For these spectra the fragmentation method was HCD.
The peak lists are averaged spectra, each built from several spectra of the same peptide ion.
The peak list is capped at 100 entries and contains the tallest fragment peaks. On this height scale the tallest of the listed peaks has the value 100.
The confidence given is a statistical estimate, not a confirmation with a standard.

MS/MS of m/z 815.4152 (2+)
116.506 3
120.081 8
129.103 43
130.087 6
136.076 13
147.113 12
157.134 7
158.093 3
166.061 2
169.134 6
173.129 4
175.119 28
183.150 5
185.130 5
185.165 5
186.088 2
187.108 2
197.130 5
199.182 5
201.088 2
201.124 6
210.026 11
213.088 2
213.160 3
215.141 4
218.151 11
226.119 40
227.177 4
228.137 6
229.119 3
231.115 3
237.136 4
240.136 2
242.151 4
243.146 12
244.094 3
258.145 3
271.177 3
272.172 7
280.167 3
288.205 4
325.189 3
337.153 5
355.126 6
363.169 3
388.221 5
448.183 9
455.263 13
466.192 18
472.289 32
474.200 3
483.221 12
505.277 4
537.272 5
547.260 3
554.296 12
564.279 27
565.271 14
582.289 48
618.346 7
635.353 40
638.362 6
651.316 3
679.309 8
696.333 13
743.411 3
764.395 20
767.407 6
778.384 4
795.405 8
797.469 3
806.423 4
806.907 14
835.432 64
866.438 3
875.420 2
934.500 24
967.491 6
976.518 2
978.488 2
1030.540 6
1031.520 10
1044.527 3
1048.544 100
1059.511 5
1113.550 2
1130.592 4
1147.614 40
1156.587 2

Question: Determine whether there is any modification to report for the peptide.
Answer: Yes. On the peptide: cyclisation to pyroglutamate on Q1.

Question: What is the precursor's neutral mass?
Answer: By the relation M = (m/z − 1.00728) × 2, M is 1628.816 Da.

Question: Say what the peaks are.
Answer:
- y1, 175.119
- y2, 288.205
- y4, 472.289
- y5, 635.353
- y6, 764.395
- y7, 835.432
- y8, 934.500
- y9, 1048.544
- y10, 1147.614
- y11++, 638.362
- b3, 355.126
- b4, 483.221
- b5, 582.289
- b6, 696.333
- b7, 795.405
- b8, 866.438
- y1-NH3, 158.093
- y2-NH3, 271.177
- y4-NH3, 455.263
- y9-H2O, 1030.540
- y9-NH3, 1031.520
- y10-NH3, 1130.592
- b4-NH3, 466.192
- b5-H2O, 564.279
- b6-NH3, 679.309
- a2, 213.088
- a5, 554.296
- a7, 767.407
- precursor-NH3++, 806.907
- SL-CO internal, 173.129
- AE internal, 201.088
- SL internal, 201.124
- NK internal, 243.146
- EN internal, 244.094
- imm. Y, 136.076

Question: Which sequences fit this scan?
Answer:
  Q[Gln->pyro-Glu]ENKVNVAEYPSLR: 99%

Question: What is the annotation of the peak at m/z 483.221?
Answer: The ion at m/z 483.221 is b4, corresponding to the first 4 residues (QENK), charge 1+.

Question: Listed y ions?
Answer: y1, y2, y4, y5, y6, y7, y8, y9, y10 and y11.

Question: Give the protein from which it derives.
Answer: Probable D,D-dipeptide-binding periplasmic protein DdpA (ddpA, P76128), residues 263 to 276.

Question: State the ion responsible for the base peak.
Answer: The peak at m/z 1048.544 is the ion y9, which here means the last 9 residues (NVAEYPSLR), charge 1+.